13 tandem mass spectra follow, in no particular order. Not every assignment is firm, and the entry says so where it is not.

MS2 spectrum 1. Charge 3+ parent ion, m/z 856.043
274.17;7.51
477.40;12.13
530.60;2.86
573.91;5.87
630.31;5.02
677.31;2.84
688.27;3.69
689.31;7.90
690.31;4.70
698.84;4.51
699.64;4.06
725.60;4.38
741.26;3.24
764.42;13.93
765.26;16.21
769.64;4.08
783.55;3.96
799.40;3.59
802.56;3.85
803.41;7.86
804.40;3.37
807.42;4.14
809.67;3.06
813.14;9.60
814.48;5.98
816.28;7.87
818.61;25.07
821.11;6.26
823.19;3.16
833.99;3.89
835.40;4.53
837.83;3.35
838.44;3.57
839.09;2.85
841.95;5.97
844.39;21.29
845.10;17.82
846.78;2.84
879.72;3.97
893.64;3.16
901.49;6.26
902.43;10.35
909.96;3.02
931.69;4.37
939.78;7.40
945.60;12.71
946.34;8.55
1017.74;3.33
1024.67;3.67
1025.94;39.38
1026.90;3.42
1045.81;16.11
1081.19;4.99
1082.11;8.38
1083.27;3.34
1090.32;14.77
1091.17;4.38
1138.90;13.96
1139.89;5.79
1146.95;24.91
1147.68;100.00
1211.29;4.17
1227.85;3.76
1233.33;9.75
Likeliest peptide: LC(cam)NEC(cam)SDGSFHLSKQNPDGC(cam)LK (0.99)
Bond coverage: 11 of 21
Interpreted peaks:
274.17,b2
477.40,y4
677.31,b5
689.31,y6
698.84,y12++
764.42,b6
765.26,y20+++
803.41,y7
804.40,y7 isotope
816.28,y14++
818.61,b14++ or y21+++
844.39,y15++
902.43,y16++
945.60,y17++
1025.94,y18++
1045.81,b18++
1090.32,y19++
1146.95,y20++

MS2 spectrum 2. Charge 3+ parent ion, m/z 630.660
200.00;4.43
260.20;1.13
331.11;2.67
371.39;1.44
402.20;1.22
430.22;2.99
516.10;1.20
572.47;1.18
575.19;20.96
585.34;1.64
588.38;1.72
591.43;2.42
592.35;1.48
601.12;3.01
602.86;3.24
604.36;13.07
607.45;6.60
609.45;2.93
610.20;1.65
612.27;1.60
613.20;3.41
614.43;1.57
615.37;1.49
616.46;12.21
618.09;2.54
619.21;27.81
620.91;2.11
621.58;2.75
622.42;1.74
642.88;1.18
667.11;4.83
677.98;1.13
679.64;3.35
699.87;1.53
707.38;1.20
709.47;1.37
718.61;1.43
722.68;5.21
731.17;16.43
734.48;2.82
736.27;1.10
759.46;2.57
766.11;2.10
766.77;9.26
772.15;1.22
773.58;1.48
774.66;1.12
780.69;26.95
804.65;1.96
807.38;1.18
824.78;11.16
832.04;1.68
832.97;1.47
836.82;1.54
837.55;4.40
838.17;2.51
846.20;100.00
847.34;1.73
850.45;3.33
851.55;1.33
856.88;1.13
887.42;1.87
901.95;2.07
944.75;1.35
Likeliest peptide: no peptide assigned

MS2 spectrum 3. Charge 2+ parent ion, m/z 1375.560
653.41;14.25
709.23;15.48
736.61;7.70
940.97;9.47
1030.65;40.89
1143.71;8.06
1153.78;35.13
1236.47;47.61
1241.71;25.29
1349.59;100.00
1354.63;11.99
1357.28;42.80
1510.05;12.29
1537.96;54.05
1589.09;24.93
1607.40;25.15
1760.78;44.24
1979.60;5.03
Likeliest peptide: no confident match

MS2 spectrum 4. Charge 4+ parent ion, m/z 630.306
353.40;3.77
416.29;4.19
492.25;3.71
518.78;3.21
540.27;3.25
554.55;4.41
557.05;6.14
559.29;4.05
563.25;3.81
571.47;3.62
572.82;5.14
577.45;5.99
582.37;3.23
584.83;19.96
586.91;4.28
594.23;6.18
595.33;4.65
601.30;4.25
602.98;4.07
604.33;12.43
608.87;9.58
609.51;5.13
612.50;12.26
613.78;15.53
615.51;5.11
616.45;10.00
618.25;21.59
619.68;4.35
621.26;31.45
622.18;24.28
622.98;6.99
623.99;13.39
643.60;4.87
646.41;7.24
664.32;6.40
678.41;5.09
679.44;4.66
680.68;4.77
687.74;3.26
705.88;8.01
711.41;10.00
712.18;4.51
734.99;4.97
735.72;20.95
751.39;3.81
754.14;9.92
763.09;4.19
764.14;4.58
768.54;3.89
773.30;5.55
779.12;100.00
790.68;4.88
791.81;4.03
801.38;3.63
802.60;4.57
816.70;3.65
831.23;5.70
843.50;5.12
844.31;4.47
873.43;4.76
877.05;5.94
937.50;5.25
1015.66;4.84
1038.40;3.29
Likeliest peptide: none found

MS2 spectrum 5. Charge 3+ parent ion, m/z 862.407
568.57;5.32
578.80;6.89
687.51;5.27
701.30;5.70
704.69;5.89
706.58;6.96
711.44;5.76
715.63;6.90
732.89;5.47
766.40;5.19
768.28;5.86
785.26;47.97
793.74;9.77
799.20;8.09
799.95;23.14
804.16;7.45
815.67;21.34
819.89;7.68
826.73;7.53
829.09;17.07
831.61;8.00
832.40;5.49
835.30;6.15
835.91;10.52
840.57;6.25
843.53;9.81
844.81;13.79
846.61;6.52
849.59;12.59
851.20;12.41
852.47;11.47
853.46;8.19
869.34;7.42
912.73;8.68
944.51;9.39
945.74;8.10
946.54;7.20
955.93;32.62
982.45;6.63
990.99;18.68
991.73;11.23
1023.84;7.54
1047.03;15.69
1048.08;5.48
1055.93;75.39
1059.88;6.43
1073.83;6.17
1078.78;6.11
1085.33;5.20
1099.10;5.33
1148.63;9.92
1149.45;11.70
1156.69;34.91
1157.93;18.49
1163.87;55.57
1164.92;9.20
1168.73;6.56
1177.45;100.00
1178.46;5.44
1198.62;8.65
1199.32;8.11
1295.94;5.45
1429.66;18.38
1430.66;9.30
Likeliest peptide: no peptide assigned

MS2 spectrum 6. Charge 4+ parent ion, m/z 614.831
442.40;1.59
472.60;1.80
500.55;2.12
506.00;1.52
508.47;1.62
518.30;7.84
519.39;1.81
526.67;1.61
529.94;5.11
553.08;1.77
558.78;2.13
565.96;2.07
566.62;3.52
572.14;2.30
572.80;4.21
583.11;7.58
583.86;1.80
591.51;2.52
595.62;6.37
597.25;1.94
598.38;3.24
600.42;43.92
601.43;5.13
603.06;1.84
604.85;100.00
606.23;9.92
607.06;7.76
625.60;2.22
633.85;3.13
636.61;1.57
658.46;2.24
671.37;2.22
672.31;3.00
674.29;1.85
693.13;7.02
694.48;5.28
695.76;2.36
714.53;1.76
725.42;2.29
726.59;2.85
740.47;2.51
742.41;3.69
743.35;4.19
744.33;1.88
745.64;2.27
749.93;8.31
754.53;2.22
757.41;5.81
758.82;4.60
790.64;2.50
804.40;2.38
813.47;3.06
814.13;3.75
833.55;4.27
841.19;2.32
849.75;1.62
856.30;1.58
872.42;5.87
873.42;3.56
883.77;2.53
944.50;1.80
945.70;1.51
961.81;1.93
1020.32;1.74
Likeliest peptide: unknown

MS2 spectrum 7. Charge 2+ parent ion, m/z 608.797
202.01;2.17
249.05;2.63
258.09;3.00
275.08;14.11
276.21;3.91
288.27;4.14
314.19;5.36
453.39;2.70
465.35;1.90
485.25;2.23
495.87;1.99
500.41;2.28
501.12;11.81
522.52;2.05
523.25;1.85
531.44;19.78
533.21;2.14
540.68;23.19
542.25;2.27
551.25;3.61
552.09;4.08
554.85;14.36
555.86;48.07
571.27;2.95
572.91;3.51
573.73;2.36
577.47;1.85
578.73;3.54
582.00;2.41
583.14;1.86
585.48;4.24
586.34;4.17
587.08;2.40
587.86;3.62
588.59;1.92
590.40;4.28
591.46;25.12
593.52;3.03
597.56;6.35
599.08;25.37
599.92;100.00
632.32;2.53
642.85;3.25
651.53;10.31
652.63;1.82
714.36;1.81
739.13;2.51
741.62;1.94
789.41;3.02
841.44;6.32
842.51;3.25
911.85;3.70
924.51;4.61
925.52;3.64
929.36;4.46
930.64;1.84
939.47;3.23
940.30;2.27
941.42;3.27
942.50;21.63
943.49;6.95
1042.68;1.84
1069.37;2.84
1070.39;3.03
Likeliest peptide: KM(ox)IS(ph)LC(cam)LQK (0.95)
Bond coverage: 2 of 8
Interpreted peaks:
275.08,y2
531.44,y4-NH3
571.27,b5-H3PO4
599.92,p-H2O++
651.53,b5-H2O
652.63,b5-H2O isotope
941.42,y7
942.50,b7
943.49,b7 isotope

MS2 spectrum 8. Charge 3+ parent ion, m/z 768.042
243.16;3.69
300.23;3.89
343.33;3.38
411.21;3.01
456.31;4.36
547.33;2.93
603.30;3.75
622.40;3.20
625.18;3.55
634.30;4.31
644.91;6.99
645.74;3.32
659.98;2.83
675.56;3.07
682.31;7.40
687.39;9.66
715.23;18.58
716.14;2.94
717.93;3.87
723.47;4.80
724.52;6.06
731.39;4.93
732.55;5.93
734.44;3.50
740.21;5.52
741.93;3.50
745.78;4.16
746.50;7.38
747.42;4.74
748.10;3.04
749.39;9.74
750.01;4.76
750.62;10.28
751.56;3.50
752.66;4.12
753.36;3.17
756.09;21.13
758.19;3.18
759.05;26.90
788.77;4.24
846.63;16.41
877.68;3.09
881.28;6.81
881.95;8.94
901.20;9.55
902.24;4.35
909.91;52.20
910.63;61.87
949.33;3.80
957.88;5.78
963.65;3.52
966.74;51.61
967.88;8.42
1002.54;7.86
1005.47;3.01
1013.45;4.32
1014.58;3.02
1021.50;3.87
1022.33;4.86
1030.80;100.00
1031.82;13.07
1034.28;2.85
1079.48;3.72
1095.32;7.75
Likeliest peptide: unassigned

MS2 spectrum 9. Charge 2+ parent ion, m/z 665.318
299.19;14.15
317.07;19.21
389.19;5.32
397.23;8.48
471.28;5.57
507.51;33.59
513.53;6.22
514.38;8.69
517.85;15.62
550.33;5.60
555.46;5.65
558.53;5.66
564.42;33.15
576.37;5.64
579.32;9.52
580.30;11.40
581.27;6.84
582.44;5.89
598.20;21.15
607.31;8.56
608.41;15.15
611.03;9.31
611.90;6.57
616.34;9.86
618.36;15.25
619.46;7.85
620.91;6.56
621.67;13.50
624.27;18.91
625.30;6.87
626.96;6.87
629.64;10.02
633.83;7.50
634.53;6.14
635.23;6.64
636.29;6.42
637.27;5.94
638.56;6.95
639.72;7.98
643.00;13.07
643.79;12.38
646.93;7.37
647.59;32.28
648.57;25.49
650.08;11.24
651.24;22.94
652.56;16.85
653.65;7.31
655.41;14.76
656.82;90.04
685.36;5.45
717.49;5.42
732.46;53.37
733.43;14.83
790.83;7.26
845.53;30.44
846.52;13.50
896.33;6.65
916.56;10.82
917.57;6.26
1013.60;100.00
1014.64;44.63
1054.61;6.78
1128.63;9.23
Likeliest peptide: not identified

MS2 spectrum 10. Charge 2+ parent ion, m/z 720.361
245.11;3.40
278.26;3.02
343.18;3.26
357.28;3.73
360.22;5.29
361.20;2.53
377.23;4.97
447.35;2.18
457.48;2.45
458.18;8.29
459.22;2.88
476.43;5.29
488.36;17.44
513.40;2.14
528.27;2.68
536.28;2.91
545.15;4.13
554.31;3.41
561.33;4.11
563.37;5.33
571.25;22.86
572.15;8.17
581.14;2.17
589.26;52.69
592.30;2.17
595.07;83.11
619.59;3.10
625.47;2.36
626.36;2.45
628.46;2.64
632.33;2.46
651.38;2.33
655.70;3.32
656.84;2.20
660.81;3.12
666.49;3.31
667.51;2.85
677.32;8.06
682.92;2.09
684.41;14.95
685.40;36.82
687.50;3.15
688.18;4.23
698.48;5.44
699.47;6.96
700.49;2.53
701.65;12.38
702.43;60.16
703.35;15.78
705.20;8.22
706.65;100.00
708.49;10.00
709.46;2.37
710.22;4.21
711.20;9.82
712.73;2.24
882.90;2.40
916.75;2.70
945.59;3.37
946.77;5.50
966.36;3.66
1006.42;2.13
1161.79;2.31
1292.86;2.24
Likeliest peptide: no peptide assigned

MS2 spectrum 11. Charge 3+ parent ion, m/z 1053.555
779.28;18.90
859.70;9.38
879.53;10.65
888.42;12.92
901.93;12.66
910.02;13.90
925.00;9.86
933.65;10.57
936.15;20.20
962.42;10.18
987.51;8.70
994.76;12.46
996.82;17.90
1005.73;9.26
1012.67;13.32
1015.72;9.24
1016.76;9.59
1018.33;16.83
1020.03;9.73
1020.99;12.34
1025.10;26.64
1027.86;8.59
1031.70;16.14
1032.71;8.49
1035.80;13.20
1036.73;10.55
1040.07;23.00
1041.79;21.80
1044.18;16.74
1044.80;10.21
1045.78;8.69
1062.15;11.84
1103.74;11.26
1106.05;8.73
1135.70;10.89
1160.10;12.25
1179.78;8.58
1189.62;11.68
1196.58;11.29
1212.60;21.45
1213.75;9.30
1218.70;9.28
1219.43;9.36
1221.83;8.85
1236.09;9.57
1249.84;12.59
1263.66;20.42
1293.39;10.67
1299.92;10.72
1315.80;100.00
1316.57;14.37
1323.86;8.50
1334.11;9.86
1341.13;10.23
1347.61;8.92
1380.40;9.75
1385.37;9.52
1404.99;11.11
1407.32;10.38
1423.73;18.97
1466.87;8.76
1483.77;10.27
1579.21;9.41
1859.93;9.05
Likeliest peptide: unknown

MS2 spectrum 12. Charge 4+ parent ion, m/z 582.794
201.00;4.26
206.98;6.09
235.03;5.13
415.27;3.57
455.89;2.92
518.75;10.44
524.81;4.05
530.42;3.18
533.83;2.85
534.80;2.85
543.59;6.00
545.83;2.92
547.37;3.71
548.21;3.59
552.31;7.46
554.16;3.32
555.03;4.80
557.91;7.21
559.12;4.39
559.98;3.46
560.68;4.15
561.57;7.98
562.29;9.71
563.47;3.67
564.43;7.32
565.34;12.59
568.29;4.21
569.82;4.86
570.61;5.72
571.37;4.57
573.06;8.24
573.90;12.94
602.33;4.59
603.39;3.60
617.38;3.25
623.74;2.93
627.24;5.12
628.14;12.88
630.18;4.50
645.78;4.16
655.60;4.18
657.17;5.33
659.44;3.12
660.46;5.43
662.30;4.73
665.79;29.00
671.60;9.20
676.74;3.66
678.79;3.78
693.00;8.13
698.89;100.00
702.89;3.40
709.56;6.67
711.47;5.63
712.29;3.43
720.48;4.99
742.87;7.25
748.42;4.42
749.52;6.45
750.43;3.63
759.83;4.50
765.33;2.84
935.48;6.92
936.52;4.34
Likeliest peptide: unknown

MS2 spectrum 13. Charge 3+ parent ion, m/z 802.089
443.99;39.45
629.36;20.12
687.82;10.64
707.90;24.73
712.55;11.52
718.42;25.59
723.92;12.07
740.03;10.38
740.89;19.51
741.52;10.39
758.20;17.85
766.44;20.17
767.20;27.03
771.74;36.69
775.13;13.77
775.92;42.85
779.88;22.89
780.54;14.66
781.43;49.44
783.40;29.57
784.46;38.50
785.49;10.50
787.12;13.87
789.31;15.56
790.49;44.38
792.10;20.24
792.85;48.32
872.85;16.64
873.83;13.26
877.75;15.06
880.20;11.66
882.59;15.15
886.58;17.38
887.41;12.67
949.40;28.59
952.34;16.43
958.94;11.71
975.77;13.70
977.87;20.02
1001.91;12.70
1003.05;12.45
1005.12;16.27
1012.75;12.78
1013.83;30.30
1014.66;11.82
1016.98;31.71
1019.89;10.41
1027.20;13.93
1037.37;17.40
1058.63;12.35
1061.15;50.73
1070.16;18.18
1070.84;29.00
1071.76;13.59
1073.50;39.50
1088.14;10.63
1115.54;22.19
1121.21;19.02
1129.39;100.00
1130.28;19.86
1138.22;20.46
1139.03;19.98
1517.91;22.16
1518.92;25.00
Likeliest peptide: no peptide assigned

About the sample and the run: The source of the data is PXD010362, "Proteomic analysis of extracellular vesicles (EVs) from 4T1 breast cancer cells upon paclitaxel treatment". Material from Mus musculus was analysed. Run on LTQ Orbitrap Elite. Expect fragment mass errors of up to 0.5 m/z.